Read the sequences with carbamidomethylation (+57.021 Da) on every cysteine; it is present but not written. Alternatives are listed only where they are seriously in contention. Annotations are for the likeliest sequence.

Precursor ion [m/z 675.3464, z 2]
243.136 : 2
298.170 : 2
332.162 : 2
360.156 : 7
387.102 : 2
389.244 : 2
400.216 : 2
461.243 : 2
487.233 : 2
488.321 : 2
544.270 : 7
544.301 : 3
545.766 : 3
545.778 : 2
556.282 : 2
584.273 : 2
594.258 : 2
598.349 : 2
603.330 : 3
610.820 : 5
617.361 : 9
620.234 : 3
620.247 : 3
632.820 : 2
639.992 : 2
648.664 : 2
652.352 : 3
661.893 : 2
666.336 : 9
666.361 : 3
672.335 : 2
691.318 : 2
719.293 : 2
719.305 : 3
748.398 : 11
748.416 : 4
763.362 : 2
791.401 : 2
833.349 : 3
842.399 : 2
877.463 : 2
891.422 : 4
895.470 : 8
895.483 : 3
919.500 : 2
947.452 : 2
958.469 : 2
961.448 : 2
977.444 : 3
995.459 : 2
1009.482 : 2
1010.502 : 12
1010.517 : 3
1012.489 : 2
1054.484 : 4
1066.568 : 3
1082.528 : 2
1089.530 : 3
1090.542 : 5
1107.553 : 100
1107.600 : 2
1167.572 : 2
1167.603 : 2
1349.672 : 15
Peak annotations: 389.244 -> y3; 488.321 -> y4; 617.361 -> y5; 748.398 -> y6; 895.470 -> y7; 1010.502 -> y8; 1107.553 -> y9; 610.820 -> y10++; 243.136 -> b2; 961.448 -> b8; 877.463 -> y7-H2O; 1089.530 -> y9-H2O; 1090.542 -> y9-NH3; 545.766 -> y9-NH3++; 584.273 -> b5-H2O; 666.336 -> p-H2O++; 1349.672 -> p; 360.156 -> PDF internal; 719.305 -> PDFMEV internal
Best candidate: ELPDFMEVNKK
ID confidence: 0.99
Theoretical neutral mass: 1348.6697 Da
Precursor error: +6.3 ppm
Bond coverage: 8 of 10
Observed mass: 1348.678 Da

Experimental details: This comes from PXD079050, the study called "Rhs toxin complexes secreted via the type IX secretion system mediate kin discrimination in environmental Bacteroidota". Species: Chryseobacterium nematophagum. Recorded for this sample: material: culture supernatant (secreted proteins); time: overnight culture; extract: TCA precipitation. For digestion, trypsin was used. The instrument in this experiment was timsTOF HT.